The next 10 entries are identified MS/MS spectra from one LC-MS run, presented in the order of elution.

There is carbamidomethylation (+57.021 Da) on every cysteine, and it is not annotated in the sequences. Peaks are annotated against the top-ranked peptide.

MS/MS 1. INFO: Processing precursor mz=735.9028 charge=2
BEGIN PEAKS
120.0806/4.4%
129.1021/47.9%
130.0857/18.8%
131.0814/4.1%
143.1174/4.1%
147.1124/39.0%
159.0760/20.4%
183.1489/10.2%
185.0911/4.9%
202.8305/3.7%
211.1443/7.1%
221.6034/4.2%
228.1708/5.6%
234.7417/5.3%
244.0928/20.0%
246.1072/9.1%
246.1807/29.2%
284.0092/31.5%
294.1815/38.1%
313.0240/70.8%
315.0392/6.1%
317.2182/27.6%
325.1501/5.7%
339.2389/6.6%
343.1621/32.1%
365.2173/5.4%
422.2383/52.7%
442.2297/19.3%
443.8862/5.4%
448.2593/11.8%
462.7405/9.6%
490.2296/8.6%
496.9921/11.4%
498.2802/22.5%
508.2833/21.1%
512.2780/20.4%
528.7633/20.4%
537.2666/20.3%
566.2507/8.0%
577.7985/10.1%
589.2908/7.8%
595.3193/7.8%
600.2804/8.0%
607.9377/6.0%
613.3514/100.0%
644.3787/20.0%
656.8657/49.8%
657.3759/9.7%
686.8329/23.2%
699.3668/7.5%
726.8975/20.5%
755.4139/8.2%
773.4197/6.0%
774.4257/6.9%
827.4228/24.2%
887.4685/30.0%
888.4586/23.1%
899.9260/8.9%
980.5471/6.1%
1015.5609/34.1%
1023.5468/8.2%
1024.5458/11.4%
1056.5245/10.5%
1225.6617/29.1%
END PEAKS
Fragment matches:
y1 +K: 147.11
y2 +V: 246.18
y3 +A: 317.22
y4 +M: 448.26
y6 +PV: 644.38
y8 +DQ: 887.47
y9 +K: 1015.56
y9++: 508.28
y11++ +PI: 613.35
y12++ +S: 656.87
b2 +SA: 159.08
b3 +S: 246.11
b4 +P: 343.16
b7 +IKD: 699.37
b8 +Q: 827.42
b9++ +P: 462.74
b10 +V: 1023.55
b10++: 512.28
b11++ +M: 577.80
y1-H2O: 129.10
y1-NH3: 130.09
y2-H2O: 228.17
y7-NH3: 755.41
b4-H2O: 325.15
a2: 131.08
prec-H2O++: 726.90
PI-CO internal: 183.15
SP internal: 185.09
PI internal: 211.14
DQ internal: 244.09
PIK internal: 339.24
Call: SASPIKDQPVMAVK
Confidence in the match: high
Alternatives: none
Explained intensity: 57%
Protein match: Fanconi anemia group E protein (FANCE, Q9HB96)
Species: Homo sapiens

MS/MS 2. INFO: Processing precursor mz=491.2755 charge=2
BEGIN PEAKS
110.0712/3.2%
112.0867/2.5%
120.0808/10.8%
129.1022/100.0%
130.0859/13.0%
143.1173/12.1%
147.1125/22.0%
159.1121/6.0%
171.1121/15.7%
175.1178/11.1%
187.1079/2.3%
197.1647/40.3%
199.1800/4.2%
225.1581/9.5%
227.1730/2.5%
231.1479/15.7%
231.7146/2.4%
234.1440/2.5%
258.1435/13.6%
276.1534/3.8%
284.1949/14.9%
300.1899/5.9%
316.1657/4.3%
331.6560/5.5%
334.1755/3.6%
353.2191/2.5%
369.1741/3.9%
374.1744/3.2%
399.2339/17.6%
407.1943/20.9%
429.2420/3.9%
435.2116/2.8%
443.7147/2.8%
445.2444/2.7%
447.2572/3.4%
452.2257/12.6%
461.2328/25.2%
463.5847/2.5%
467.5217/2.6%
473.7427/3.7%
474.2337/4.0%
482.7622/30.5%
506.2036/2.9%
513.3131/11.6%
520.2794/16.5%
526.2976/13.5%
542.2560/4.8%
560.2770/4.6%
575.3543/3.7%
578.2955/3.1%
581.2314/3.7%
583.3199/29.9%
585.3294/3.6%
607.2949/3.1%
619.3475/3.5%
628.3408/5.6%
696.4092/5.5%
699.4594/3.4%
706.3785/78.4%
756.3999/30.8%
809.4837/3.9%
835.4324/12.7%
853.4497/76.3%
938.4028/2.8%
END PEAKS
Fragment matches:
y1 +K: 147.11
y2 +E: 276.15
y3 +M: 407.19
y4 +L: 520.28
y5 +V: 619.35
y6 +S: 706.38
y7 +F: 853.45
b5: 575.35
b7 +ME: 835.43
y1-H2O: 129.10
y1-NH3: 130.09
y2-H2O: 258.14
b4-NH3: 445.24
prec-NH3++: 482.76
SVL internal: 300.19
FSV-H2O internal: 316.17
FSV internal: 334.18
LME internal: 374.17
FSVL internal: 447.26
imm F: 120.08
Call: KFSVLMEK
Confidence in the match: high
Alternatives: none
Explained intensity: 54%
Protein match: Fanconi anemia group E protein (FANCE, Q9HB96)
Species: Homo sapiens

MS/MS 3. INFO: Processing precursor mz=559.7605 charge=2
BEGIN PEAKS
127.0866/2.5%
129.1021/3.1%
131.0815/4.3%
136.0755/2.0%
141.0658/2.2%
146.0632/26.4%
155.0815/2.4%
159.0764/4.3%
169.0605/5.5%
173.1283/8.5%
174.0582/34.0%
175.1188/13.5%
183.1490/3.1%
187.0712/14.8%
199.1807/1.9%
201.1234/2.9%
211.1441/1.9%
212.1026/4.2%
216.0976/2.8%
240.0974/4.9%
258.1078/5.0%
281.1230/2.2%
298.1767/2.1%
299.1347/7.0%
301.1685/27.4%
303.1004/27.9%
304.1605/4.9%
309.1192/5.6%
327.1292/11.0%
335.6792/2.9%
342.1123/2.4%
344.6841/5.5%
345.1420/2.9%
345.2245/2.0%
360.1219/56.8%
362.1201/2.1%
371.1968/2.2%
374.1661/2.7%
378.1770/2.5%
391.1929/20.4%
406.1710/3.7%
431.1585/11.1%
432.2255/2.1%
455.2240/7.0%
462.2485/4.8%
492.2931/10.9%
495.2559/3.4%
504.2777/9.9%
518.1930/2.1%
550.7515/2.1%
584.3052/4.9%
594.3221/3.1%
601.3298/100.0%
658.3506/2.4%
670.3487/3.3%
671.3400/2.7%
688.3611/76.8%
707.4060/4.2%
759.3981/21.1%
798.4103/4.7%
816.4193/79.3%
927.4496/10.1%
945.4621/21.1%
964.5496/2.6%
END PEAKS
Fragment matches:
y1 +R: 175.12
y2 +E: 304.16
y3 +S: 391.19
y4 +L: 504.28
y5 +P: 601.33
y5++: 301.17
y6 +S: 688.36
y6++: 344.68
y7 +A: 759.40
y8 +G: 816.42
y9 +E: 945.46
b1 +(ac)-M: 174.06
b2 +E: 303.10
b3 +G: 360.12
b4 +A: 431.16
b5 +S: 518.19
y3-NH3: 374.17
y5-NH3: 584.31
y6-H2O: 670.35
y6-NH3: 671.34
y6-H2O++: 335.68
y7-H2O++: 371.20
y8-H2O: 798.41
y9-H2O: 927.45
b3-H2O: 342.11
a1: 146.06
prec-H2O++: 550.75
AS-CO internal: 131.08
AS-H2O internal: 141.07
AS internal: 159.08
EG-H2O internal: 169.06
LS-CO internal: 173.13
PL-CO internal: 183.15
EG internal: 187.07
LS internal: 201.12
PL internal: 211.14
GAS internal: 216.10
EGA-H2O internal: 240.10
EGA internal: 258.11
SPL internal: 298.18
EGAS internal: 345.14
Call: (ac)-MEGASPLSER
Confidence in the match: high
Alternatives: none
Explained intensity: 87%
Protein match: Fanconi anemia group E protein (FANCE, Q9HB96)
Species: Homo sapiens

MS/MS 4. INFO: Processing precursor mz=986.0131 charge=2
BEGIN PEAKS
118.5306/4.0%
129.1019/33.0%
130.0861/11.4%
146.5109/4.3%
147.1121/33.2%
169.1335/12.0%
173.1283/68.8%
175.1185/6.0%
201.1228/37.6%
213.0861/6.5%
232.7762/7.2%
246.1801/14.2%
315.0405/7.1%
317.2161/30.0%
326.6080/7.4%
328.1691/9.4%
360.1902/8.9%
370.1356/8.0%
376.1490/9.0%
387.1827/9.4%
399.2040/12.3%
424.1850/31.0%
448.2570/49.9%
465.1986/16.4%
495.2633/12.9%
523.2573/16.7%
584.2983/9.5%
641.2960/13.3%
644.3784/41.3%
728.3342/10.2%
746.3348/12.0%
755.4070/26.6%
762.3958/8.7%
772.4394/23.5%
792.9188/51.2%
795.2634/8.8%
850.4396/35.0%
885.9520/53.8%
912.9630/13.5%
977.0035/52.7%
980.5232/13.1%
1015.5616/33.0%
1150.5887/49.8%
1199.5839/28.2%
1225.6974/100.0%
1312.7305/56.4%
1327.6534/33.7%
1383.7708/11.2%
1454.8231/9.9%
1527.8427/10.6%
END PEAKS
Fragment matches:
y1 +K: 147.11
y2 +V: 246.18
y3 +A: 317.22
y4 +M: 448.26
y6 +PV: 644.38
y7 +Q: 772.44
y9 +KD: 1015.56
y11 +PI: 1225.70
y12 +S: 1312.73
y13 +A: 1383.77
y15 +GS: 1527.84
y16++ +G: 792.92
y17++ +D: 850.44
y18++ +A: 885.95
b2 +SL: 201.12
b4 +AD: 387.18
b9: 746.33
b13: 1199.58
b14 +Q: 1327.65
b16++ +PV: 762.40
b19++ +MAV: 912.96
y1-H2O: 129.10
y1-NH3: 130.09
y7-NH3: 755.41
b8-H2O: 641.30
b9-H2O: 728.33
a2: 173.13
prec-H2O++: 977.00
PVM internal: 328.17
PVMA internal: 399.20
Call: SLADGGSASPIKDQPVMAVK
Confidence in the match: high
Alternatives: none
Explained intensity: 79%
Protein match: Fanconi anemia group E protein (FANCE, Q9HB96)
Species: Homo sapiens

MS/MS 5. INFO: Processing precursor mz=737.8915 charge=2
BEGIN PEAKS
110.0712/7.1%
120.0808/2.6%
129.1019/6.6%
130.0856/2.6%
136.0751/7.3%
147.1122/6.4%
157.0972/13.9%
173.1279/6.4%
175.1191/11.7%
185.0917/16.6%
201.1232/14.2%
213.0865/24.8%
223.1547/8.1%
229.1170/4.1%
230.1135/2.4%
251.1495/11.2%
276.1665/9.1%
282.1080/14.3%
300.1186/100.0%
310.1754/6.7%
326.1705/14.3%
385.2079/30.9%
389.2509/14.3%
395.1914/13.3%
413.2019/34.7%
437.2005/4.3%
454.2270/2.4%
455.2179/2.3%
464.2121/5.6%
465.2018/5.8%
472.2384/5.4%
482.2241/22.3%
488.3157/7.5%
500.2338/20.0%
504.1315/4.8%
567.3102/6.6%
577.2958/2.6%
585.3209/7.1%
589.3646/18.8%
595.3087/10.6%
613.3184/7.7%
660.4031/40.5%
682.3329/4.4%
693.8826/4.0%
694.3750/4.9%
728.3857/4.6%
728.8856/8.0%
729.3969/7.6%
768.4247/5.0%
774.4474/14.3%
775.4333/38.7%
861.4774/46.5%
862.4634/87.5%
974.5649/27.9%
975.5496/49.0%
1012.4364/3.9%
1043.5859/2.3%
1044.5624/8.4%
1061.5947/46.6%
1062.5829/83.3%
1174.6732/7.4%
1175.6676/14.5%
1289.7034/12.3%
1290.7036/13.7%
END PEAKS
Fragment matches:
y1 +R: 175.12
y2 +T: 276.17
y3 +L: 389.25
y4 +V: 488.32
y5 +T: 589.36
y6 +A: 660.40
y7 +N(deam): 775.43
y8 +S: 862.46
y9 +L: 975.55
y10 +S: 1062.58
y11 +L: 1175.67
y12 +D: 1290.70
y13++ +P: 694.38
b2 +SP: 185.09
b3 +D: 300.12
b4 +L: 413.20
b5 +S: 500.23
b6 +L: 613.32
y10-H2O: 1044.56
b3-H2O: 282.11
b4-H2O: 395.19
b5-H2O: 482.22
b6-H2O: 595.31
b7-H2O: 682.33
a2: 157.10
a4: 385.21
a5: 472.24
a6: 585.32
prec-H2O++: 728.89
LS-CO internal: 173.13
LS internal: 201.12
PD internal: 213.09
DL internal: 229.12
PDL internal: 326.17
Call: SPDLSLSN(deam)ATVLTR
Confidence in the match: high
Alternatives: none
Explained intensity: 74%
Protein match: Fanconi anemia group E protein (FANCE, Q9HB96)
Species: Homo sapiens

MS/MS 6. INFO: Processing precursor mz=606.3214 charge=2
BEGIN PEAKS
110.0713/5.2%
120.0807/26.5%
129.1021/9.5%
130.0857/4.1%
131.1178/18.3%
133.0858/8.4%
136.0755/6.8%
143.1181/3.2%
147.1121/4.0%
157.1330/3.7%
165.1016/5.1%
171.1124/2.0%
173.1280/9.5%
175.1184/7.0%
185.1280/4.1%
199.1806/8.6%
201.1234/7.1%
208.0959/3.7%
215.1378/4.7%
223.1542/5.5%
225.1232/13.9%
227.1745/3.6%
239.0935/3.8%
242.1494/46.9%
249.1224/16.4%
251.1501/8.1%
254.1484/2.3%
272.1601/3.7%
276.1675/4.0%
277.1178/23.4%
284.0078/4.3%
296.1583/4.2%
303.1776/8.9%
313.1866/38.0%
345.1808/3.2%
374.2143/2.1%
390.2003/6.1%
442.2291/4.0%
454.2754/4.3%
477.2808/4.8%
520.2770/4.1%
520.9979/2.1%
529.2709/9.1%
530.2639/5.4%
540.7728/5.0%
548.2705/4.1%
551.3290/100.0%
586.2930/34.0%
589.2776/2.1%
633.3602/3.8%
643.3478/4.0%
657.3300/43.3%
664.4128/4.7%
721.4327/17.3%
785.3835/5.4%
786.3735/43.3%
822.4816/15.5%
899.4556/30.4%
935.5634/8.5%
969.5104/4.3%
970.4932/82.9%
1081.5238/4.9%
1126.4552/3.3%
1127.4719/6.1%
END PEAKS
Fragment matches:
y1 +R: 175.12
y3 +GA: 303.18
y5 +PE: 529.27
y6 +G: 586.29
y7 +A: 657.33
y8 +Q(deam): 786.37
y9 +L: 899.46
y10 +A: 970.49
b2 +LQ: 242.15
b3 +A: 313.19
y11-NH3: 1081.52
y11-H2O++: 540.77
b2-NH3: 225.12
b3-NH3: 296.16
AL-CO internal: 157.13
AL internal: 185.13
QALQ(deam) internal: 442.23
Call: LQALQ(deam)AGPEGAR
Confidence in the match: high
Alternatives: none
Explained intensity: 48%
Protein match: Fanconi anemia group E protein (FANCE, Q9HB96)
Species: Homo sapiens

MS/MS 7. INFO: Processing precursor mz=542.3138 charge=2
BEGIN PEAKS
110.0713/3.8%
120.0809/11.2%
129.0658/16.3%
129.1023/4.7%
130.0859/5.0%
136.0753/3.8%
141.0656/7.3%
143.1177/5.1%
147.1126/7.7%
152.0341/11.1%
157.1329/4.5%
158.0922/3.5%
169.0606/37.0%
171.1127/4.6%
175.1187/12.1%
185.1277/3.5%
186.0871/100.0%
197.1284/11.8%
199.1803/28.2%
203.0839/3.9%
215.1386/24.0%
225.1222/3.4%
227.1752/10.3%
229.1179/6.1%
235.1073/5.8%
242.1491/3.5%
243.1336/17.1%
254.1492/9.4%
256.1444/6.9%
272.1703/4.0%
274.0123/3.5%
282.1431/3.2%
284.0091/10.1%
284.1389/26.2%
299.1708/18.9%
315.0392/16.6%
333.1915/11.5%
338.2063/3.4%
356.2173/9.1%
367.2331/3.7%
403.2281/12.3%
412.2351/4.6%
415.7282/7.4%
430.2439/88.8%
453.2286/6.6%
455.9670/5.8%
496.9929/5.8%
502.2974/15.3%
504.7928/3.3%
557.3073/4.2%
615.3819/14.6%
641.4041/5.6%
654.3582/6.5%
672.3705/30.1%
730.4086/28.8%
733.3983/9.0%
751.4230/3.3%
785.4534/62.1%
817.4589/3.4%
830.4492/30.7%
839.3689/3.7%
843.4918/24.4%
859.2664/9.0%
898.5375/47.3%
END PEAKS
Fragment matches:
y1 +K: 147.11
y2 +W: 333.19
y3 +P: 430.24
y4++ +L: 272.17
y5 +E: 672.37
y6 +L: 785.45
y7 +I: 898.54
b2 +GQ: 186.09
b3 +I: 299.17
y1-H2O: 129.10
y1-NH3: 130.09
y3-H2O: 412.24
y5-H2O: 654.36
y8-H2O++: 504.79
b2-NH3: 169.06
b3-NH3: 282.14
a2: 158.09
IL-CO internal: 199.18
LE-CO internal: 215.14
LE-H2O internal: 225.12
IL internal: 227.18
QI internal: 242.15
LE internal: 243.13
PW-CO internal: 256.14
PW internal: 284.14
ILE-H2O internal: 338.21
ILE internal: 356.22
Call: GQILELPWK
Confidence in the match: high
Alternatives: none
Explained intensity: 62%
Protein match: Fanconi anemia group E protein (FANCE, Q9HB96)
Species: Homo sapiens

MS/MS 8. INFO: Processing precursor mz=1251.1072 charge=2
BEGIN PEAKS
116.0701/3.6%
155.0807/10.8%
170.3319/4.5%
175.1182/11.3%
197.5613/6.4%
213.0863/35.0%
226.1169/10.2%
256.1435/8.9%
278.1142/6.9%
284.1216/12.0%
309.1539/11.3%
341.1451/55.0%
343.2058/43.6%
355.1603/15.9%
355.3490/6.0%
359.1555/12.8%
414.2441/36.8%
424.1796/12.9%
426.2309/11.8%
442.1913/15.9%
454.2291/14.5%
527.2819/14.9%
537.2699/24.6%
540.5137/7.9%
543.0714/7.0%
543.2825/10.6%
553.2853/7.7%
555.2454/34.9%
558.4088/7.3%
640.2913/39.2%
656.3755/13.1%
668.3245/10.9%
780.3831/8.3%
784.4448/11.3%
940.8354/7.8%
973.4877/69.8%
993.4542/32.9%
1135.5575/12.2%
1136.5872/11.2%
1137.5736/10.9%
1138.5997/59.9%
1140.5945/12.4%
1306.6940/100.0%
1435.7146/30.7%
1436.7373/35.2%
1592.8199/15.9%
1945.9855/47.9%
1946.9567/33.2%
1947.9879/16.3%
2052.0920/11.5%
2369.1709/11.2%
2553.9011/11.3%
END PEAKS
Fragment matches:
y1 +R: 175.12
y3 +PA: 343.21
y4 +A: 414.24
y5 +E: 543.28
y6 +L: 656.38
y7 +Q: 784.44
y10 +PWA: 1138.60
y12 +PA: 1306.69
y13 +E: 1435.71
y19: 1945.99
y19++: 973.49
b5: 442.19
b9: 780.38
b5-H2O: 424.18
b6-H2O: 537.27
PG internal: 155.08
PD internal: 213.09
PGA internal: 226.12
PDA internal: 284.12
PDAG internal: 341.15
PGAE internal: 355.16
PDAGL internal: 454.23
Call: TPDAGLPGAEGVEPAPWAQLEAPAR selected as M+1
Confidence in the match: fairly high
Alternatives: none
Explained intensity: 61%
Protein match: Fanconi anemia group E protein (FANCE, Q9HB96)
Species: Homo sapiens

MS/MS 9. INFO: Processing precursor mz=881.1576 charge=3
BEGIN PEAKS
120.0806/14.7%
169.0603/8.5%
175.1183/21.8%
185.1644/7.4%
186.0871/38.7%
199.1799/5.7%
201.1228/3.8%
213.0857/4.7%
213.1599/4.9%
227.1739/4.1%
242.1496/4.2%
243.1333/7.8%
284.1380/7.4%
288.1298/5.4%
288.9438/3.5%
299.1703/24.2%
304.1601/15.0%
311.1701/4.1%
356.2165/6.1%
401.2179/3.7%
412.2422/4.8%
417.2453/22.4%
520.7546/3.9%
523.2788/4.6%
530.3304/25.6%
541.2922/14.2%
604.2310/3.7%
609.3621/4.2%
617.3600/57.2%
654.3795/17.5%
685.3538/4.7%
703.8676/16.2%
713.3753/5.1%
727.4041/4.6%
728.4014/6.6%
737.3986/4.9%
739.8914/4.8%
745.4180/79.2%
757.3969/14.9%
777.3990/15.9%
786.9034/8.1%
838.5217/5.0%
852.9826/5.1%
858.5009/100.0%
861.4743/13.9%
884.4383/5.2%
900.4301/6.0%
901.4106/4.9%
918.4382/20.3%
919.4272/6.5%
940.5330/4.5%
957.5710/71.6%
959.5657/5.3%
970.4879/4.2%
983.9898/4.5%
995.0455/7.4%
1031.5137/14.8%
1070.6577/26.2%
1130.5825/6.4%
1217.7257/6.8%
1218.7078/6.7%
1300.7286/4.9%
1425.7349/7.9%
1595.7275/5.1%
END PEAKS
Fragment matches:
y1 +R: 175.12
y2 +E: 304.16
y3 +L: 417.25
y4 +L: 530.33
y5 +S: 617.36
y6 +Q: 745.42
y7 +L: 858.50
y8 +V: 957.57
y9 +L: 1070.66
y10 +F: 1217.73
y10++: 609.36
y14++: 852.98
b2 +GQ: 186.09
b3 +I: 299.17
b5 +LE: 541.29
b6 +L: 654.38
y6-H2O: 727.40
y8-NH3: 940.53
b2-NH3: 169.06
b12-H2O++: 703.87
b13-H2O++: 777.40
LV-CO internal: 185.16
IL-CO internal: 199.18
SL internal: 201.12
LV internal: 213.16
IL internal: 227.17
QI internal: 242.15
LE internal: 243.13
PW internal: 284.14
ILE internal: 356.22
imm F: 120.08
Call: GQILELPWKEETFLVLQSLLER
Confidence in the match: high
Alternatives: none
Explained intensity: 75%
Protein match: Fanconi anemia group E protein (FANCE, Q9HB96)
Species: Homo sapiens

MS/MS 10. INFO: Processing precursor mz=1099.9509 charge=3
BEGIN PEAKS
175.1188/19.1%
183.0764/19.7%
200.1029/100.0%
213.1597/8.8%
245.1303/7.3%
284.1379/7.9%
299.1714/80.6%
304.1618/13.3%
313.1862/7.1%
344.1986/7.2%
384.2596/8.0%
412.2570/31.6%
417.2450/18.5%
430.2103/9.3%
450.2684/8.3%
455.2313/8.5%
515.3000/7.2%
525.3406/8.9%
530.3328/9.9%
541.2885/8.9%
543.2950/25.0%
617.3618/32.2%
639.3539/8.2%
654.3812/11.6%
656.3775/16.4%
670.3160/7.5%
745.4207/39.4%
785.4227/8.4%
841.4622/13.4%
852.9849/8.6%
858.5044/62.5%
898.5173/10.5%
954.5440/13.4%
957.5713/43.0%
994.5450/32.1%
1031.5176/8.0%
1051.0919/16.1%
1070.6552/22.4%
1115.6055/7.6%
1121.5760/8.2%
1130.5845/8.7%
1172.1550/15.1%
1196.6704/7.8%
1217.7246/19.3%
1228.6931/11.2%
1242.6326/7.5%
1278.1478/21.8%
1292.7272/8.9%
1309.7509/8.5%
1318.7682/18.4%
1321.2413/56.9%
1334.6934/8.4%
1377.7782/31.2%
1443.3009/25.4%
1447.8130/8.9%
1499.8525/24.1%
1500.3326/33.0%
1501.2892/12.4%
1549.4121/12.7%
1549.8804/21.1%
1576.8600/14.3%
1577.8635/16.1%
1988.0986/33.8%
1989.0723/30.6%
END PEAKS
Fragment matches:
y1 +R: 175.12
y2 +E: 304.16
y3 +L: 417.25
y4 +L: 530.33
y5 +S: 617.36
y6 +Q: 745.42
y7 +L: 858.50
y8 +V: 957.57
y9 +L: 1070.66
y10 +F: 1217.72
y11 +T: 1318.77
y12 +E: 1447.81
y13 +E: 1576.86
y14++ +K: 852.98
y16 +PW: 1988.10
y16++: 994.55
y17++ +L: 1051.09
y18++ +E: 1115.61
y19++ +L: 1172.16
y20++ +I: 1228.69
y21++ +Q: 1292.73
y22++ +G: 1321.24
y23++ +L: 1377.78
y24++ +M: 1443.30
y25++ +L: 1499.85
b2 +AQ: 200.10
b3 +V: 299.17
b4 +L: 412.26
b5 +M: 543.30
b6 +L: 656.38
b8 +GQ: 841.46
b9 +I: 954.54
b11 +LE: 1196.67
b12 +L: 1309.75
b2-NH3: 183.08
b6-NH3: 639.35
a4: 384.26
a5: 515.30
VL internal: 213.16
LM internal: 245.13
PW internal: 284.14
VLM internal: 344.20
MLGQ internal: 430.21
PWKEE internal: 670.32
y13 iso1: 1577.86
Call: AQVLMLGQILELPWKEETFLVLQSLLER selected as M+1
Confidence in the match: fairly high
Alternatives: none
Explained intensity: 80%
Protein match: Fanconi anemia group E protein (FANCE, Q9HB96)
Species: Homo sapiens

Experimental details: Derived from Homo sapiens. Ions fragmented via HCD.